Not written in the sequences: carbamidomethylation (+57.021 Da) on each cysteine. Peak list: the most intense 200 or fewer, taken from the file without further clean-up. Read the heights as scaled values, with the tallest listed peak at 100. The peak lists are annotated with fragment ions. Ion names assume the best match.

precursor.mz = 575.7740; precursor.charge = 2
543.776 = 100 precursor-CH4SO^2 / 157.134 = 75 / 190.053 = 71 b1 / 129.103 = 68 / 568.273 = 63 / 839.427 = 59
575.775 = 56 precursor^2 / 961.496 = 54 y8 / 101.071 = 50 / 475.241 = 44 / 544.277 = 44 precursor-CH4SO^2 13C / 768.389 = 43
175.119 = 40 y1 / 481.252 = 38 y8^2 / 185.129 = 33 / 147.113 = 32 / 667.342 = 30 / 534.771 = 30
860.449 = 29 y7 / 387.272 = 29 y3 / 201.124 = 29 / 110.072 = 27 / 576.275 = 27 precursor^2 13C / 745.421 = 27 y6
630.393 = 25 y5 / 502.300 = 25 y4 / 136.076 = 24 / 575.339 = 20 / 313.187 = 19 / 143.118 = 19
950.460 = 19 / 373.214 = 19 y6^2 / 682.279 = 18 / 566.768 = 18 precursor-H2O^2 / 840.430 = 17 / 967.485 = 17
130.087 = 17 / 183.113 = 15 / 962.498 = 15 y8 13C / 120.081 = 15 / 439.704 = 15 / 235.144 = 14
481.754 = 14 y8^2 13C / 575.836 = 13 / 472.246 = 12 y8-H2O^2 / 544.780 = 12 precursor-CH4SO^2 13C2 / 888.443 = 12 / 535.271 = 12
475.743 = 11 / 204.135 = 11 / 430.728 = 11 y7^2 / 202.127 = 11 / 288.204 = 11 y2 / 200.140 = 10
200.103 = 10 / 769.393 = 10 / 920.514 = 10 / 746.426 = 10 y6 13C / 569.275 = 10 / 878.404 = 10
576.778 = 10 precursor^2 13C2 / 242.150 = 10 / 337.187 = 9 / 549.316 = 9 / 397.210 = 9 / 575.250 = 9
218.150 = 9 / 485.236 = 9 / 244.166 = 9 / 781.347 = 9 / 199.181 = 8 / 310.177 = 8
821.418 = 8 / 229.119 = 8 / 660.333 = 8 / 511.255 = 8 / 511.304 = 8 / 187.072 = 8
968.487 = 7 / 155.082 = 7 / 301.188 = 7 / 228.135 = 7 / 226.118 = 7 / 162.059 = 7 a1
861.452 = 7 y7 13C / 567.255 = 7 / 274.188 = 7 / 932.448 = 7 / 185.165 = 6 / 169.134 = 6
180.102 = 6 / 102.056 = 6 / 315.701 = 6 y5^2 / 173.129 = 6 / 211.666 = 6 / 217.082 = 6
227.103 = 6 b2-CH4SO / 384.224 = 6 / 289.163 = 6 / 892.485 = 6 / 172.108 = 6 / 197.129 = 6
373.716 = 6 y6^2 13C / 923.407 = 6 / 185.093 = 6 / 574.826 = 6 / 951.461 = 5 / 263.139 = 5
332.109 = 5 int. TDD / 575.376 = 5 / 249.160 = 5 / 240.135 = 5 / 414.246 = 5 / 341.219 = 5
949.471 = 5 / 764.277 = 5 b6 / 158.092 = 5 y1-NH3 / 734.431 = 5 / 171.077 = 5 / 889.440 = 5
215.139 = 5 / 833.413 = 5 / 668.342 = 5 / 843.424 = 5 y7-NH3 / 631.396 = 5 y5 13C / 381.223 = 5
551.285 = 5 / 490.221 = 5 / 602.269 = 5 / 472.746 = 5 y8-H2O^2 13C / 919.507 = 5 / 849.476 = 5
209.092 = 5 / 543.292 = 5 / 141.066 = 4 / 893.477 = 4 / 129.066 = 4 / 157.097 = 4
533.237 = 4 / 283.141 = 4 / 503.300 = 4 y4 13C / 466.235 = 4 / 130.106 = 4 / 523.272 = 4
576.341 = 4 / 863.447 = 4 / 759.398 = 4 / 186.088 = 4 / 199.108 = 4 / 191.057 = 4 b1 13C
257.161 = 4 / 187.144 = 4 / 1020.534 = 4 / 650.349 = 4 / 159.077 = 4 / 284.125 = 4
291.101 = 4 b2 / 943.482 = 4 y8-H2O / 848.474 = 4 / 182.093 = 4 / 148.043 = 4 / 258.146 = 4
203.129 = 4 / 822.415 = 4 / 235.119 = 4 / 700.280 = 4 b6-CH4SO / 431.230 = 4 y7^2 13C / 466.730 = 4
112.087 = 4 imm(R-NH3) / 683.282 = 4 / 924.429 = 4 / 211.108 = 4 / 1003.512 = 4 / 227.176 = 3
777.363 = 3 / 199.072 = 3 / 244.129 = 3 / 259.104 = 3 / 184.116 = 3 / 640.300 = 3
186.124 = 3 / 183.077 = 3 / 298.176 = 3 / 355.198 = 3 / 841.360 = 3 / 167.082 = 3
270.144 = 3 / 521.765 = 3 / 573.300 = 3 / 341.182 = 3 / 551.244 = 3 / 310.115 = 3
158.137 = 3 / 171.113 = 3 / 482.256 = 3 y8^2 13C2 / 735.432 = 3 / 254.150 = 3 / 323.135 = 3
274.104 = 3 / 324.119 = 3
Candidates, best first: {"[Acetyl]-M[Oxidation]TDDKDVLR": "very strong"}
Formula: C46H79N13O19S; Error: -0.1 ppm; Bonds covered: 8 of 8; Source protein: Autophagy protein 5 (Atg5, Q99J83); Protein positions: 1-9; Organism: Mus musculus; Stretches of unproven order: none
Probably co-isolated: ALQATVGNSYK, 2+, precursor 576.31. Ions: y1 147.113, b2 185.129, y2 310.177, b3 313.187, b4 384.224, y3 397.210, y4 511.255, y5 568.273, y6 667.342, y7 768.389, y8 839.427, y9 967.485

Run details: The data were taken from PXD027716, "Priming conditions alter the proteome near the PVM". Origin (species): Mus musculus. Sample details: strain: T. gondii ME49 expressing GFP and luciferase; material: bone marrow-derived dendritic cells; treatment: Toxoplasma gondii infection; time: 2 h post-infection. The protease used was trypsin. For these measurements the instrument was Q Exactive HF and fragmentation was done by HCD.